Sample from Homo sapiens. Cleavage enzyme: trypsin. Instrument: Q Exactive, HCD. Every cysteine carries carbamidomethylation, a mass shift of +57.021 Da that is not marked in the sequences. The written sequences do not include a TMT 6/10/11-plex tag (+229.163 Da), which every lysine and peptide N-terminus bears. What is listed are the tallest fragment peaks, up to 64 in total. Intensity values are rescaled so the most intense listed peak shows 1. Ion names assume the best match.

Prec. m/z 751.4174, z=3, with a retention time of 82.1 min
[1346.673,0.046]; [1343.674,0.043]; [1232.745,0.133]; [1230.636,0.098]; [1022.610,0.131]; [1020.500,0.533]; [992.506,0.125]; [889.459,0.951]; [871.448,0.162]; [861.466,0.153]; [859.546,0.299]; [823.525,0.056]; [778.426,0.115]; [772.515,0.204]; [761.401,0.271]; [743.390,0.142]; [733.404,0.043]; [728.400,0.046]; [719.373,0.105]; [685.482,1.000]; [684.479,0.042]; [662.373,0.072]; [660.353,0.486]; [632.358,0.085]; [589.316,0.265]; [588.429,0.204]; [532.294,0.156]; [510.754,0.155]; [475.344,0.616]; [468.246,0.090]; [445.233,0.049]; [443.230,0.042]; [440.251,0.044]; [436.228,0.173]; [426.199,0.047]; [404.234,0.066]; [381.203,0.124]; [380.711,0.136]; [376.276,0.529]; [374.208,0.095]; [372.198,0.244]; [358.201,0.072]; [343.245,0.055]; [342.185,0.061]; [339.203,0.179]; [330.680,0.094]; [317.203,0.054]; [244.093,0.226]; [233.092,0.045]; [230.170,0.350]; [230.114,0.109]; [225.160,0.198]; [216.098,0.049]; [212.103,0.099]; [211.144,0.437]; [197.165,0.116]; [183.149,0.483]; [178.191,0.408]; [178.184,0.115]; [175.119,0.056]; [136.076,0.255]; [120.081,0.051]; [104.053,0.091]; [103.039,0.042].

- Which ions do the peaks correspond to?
  376.28 (y1), 475.34 (y2), 588.43 (y3), 685.48 (y4), 343.25 (y4²⁺), 772.52 (y5), 859.55 (y6), 1022.61 (y7), 1232.75 (y9), 317.20 (b1), 404.23 (b2), 532.29 (b3), 589.32 (b4), 660.35 (b5), 761.40 (b6), 889.46 (b7), 1020.50 (b8), 1230.64 (b10), 743.39 (b6-H2O), 871.45 (b7-H2O), 632.36 (a5), 733.40 (a6), 861.47 (a7), 992.51 (a8), 183.15 (internal-PL-CO), 211.14 (internal-PL), 212.10 (internal-TQ-H2O), 216.10 (internal-SQ), 230.11 (internal-TQ), 342.19 (internal-MPL), 374.21 (internal-PLY), 104.05 (Imm-M), 136.08 (Imm-Y), 230.17 (tag ion)

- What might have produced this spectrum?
  SSQGATQMPLYSSPIVK
ID confidence: very high

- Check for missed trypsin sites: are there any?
  None present.